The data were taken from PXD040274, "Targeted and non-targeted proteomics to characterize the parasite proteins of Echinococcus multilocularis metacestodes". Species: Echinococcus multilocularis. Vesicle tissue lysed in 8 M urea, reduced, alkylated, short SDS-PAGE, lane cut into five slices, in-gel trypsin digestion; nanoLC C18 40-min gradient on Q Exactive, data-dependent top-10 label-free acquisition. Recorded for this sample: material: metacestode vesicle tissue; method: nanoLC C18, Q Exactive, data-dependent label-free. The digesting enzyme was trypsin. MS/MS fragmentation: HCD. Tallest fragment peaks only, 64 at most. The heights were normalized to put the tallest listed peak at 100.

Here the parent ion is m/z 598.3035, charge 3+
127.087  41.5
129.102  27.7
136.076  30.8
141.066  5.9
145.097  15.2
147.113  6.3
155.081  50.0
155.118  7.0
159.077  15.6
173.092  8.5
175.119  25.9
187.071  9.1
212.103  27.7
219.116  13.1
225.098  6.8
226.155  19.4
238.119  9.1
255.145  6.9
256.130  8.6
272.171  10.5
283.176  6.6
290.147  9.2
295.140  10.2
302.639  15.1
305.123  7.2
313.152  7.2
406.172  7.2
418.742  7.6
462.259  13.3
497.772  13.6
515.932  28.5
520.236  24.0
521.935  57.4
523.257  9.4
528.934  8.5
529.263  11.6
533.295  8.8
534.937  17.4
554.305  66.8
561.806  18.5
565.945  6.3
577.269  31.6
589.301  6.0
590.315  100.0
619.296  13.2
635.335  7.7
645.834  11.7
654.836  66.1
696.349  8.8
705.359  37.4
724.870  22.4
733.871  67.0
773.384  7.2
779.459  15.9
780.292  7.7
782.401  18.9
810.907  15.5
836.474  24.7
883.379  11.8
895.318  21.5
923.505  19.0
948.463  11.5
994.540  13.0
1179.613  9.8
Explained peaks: 590.315 y13^2, 733.871 y16^2, 554.305 y5, 654.836 y14^2, 521.935 y17^3, 155.081 b2-H2O, 705.359 y15^2, 212.103 b3-H2O, 175.119 y1, 836.474 y8, 724.870 y16-H2O^2, 226.155 int(PK), 923.505 y9, 782.401 y17^2, 561.806 y12^2, 779.459 y7, 159.077 int(TG), 810.907 y18^2, 145.097 a2, 497.772 y10^2, 462.259 y9^2, 994.540 y10, 645.834 y14-H2O^2, 272.171 y2, 1179.613 y13, 187.071 int(EG), 238.119 int(TGP-H2O), 696.349 y15-H2O^2, 533.295 y11^2, 256.130 int(TGP), 173.092 b2, 418.742 y8^2, 313.152 int(TGPG), 773.384 y17-H2O^2, 255.145 y2-NH3, 283.176 int(GPK), 141.066 int(TG-H2O)
Best hit: ATGPGTEGGAASGPKPGQPR (confidence 0.99)
Mods: none; Calculated monoisotopic mass: 1791.8864 Da; Precursor error: +1.3 ppm; Matched intensity: 68%; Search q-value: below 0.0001; Protein match: Cysteine and glycine rich protein 1 (EmuJ_000893500, A0A068YGD9); Residues: 80-99; Observed mass: 1791.889 Da; Order not shown by the fragments: A1-T2, P14-K15, P16-Q18